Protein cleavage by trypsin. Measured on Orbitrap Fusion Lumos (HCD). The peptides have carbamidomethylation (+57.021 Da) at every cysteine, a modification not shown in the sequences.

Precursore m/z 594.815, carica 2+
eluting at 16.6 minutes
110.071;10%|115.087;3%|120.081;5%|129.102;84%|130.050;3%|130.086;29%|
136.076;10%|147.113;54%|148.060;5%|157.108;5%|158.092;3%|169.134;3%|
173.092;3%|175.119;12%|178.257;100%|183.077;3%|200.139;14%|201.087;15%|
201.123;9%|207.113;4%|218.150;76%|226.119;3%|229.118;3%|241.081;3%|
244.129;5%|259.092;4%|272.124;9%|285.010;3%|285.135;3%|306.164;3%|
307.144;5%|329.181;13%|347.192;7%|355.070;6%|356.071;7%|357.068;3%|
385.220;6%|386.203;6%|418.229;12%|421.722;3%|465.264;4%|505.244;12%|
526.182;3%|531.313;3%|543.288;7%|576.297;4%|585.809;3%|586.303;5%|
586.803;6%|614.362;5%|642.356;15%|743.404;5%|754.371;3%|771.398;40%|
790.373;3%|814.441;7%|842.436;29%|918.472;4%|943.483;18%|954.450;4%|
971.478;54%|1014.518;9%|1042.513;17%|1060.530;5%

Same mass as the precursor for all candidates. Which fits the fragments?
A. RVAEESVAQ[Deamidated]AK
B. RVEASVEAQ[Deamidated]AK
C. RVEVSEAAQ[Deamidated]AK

B = RVEASVEAQ[Deamidated]AK.

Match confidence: 99%
Identified fragments: {"129.102": "y1-H2O", "130.086": "y1-NH3", "147.113": "y1", "173.092": "int(EA-CO)", "183.077": "int(EA-H2O)", "200.139": "y2-H2O", "201.087": "int(EA)", "201.123": "y2-NH3", "218.150": "y2", "229.118": "int(VE)", "272.124": "int(AQ[Deamidated]A)", "329.181": "y3-H2O", "347.192": "y3", "385.220": "b3", "386.203": "b7 2+", "418.229": "y4", "421.722": "b8 2+", "543.288": "b5", "585.809": "prec-H2O 2+", "586.303": "prec-NH3 2+", "586.803": "prec-NH3 2+ isotope", "614.362": "a6", "642.356": "b6", "743.404": "a7", "754.371": "b7-NH3", "771.398": "b7", "814.441": "a8", "842.436": "b8", "943.483": "a9", "954.450": "b9-NH3", "971.478": "b9", "1014.518": "y10-H2O", "1042.513": "b10"}